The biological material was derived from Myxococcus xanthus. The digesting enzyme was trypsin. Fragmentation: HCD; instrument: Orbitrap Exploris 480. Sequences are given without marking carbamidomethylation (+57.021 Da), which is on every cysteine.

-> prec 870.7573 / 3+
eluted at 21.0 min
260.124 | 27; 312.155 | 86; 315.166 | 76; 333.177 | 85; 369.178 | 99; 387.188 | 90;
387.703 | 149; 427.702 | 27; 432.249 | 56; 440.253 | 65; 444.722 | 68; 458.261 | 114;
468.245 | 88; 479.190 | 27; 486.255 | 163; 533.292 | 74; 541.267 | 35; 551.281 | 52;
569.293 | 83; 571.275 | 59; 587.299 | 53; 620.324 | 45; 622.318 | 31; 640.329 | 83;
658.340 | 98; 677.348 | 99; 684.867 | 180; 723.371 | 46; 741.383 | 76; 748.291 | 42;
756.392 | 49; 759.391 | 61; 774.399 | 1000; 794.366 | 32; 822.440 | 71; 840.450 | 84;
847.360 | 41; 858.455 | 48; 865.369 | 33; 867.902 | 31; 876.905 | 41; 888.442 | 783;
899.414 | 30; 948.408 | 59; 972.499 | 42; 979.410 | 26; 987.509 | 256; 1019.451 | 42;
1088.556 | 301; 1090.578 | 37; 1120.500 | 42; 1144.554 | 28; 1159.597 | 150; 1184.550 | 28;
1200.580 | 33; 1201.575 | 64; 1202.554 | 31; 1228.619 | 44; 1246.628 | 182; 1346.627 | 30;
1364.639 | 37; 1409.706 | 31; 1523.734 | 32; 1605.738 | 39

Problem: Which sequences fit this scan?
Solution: ESLGVTATVNN(deam)GGYSATVNPGSTVEGK
Confidence: fairly high
Also possible: n/a

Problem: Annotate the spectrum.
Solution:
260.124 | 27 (internal SAT); 312.155 | 86 (b3-H2O); 315.166 | 76 (y3-H2O); 333.177 | 85 (y3); 369.178 | 99 (b4-H2O); 387.188 | 90 (b4);
387.703 | 149 (y8++); 427.702 | 27 (none); 432.249 | 56 (y4); 440.253 | 65 (none); 444.722 | 68 (y9++); 458.261 | 114 (a5);
468.245 | 88 (b5-H2O); 479.190 | 27 (none); 486.255 | 163 (b5); 533.292 | 74 (y5); 541.267 | 35 (none); 551.281 | 52 (none);
569.293 | 83 (b6-H2O); 571.275 | 59 (internal PGSTVE); 587.299 | 53 (b6); 620.324 | 45 (y6); 622.318 | 31 (none); 640.329 | 83 (b7-H2O);
658.340 | 98 (b7); 677.348 | 99 (y7); 684.867 | 180 (none); 723.371 | 46 (none); 741.383 | 76 (b8-H2O); 748.291 | 42 (none);
756.392 | 49 (y8-H2O); 759.391 | 61 (b8); 774.399 | 1000 (y8); 794.366 | 32 (none); 822.440 | 71 (none); 840.450 | 84 (b9-H2O);
847.360 | 41 (none); 858.455 | 48 (b9); 865.369 | 33 (none); 867.902 | 31 (y18-H2O++); 876.905 | 41 (y18++); 888.442 | 783 (y9);
899.414 | 30 (none); 948.408 | 59 (none); 972.499 | 42 (b10); 979.410 | 26 (none); 987.509 | 256 (y10); 1019.451 | 42 (none);
1088.556 | 301 (y11); 1090.578 | 37 (none); 1120.500 | 42 (none); 1144.554 | 28 (b12); 1159.597 | 150 (y12); 1184.550 | 28 (b13-NH3);
1200.580 | 33 (none); 1201.575 | 64 (b13); 1202.554 | 31 (none); 1228.619 | 44 (y13-H2O); 1246.628 | 182 (y13); 1346.627 | 30 (b14-H2O);
1364.639 | 37 (b14); 1409.706 | 31 (none); 1523.734 | 32 (y16); 1605.738 | 39 (b17-H2O)

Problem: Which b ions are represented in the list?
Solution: b4, b5, b6, b7, b8, b9, b10, b12, b13 and b14.

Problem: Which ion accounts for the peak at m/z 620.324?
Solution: m/z 620.324 = y6; the last 6 residues (STVEGK), charge 1+.

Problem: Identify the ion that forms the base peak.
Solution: The ion y8 accounts for m/z 774.399: the last 8 residues (PGSTVEGK), charge 1+.